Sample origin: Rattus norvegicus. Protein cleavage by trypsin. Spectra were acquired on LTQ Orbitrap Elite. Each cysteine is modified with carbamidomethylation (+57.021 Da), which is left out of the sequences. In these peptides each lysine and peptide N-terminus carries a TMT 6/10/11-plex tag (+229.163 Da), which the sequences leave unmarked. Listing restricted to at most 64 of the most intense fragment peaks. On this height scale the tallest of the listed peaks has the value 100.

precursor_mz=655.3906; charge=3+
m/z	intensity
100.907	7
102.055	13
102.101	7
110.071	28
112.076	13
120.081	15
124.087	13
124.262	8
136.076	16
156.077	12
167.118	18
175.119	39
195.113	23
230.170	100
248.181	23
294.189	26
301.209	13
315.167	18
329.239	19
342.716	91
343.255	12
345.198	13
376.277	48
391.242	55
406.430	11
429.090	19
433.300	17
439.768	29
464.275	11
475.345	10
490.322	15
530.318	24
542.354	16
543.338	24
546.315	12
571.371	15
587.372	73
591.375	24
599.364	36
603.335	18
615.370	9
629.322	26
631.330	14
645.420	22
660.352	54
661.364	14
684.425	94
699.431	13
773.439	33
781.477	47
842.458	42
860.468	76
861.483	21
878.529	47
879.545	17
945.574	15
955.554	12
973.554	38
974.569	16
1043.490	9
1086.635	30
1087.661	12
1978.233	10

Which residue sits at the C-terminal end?
The residue is lysine (K).

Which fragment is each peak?
tag ion (230.170), y5 (684.425), y5^2 (342.716), b8 (860.468), y4 (587.372), y6^2 (391.242), b6 (660.352), y1 (376.277), y6 (781.477), y7 (878.529), b8-H2O (842.458), b9 (973.554), b7 (773.439), b10 (1086.635), y7^2 (439.768), y4^2 (294.189), PP internal (195.113), PP-CO internal (167.118), b5 (603.335), GGLS internal (315.167), y2 (433.300), y3 (490.322), b1 (301.209), b4 (546.315), y9-NH3 (1087.661)

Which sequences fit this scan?
* ASGTGGLSLLPPPPGGK (prob. 0.99)